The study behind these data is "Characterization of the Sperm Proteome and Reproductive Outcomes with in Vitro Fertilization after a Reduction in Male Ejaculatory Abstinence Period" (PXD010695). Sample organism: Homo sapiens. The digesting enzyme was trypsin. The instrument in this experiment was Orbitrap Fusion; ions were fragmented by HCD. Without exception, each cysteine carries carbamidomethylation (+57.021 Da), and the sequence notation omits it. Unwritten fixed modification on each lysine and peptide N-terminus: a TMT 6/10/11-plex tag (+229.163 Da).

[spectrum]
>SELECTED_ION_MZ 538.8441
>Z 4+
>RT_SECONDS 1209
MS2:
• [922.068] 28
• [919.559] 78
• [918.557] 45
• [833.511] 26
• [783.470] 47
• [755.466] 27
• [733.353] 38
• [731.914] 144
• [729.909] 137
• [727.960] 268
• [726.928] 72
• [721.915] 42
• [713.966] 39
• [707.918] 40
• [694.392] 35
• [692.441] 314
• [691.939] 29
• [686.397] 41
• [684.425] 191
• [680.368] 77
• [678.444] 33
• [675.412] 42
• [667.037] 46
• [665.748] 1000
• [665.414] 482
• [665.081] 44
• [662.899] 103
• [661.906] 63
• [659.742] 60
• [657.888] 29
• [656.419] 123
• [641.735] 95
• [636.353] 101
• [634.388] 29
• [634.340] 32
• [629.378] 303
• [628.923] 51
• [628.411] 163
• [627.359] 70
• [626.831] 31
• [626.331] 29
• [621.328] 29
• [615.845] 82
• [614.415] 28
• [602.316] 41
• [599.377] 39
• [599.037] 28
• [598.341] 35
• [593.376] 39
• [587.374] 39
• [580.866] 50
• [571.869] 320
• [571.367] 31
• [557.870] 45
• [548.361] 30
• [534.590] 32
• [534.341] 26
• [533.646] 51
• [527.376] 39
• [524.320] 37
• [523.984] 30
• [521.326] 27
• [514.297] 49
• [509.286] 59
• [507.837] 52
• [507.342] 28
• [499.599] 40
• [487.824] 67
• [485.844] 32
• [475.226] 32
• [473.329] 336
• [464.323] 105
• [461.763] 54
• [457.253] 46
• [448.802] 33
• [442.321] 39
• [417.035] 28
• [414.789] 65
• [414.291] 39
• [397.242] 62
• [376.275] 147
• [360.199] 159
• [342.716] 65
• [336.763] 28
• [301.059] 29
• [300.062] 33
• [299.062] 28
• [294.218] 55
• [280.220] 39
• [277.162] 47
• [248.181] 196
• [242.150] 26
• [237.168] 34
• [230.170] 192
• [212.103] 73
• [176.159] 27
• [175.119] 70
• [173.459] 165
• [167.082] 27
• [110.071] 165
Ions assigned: 376.28 y1 +K, 448.80 y3^2+ +YK, 634.39 y6^2+ +IEE, 662.90 y7^2+ +G, 726.93 y8^2+ +Q, 783.47 y9^2+ +I, 294.22 b1^2+ +K, 414.79 b3^2+ +IQ, 534.34 precursor-18^4+, 534.59 precursor-17^4+, 230.17 whole tag
Potential peptides:
#1 KIQGIEEYKK (good, 90%)
Chemical formula: C88[13C]16H174N18[15N]4O25; Calculated monoisotopic mass: 2151.3439 Da; Mass error: +1.6 ppm; Backbone bonds with an ion: 6 of 9; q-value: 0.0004; Observed mass: 2151.347 Da; Order not fixed by the main ion series: I5-E7, Y8-K9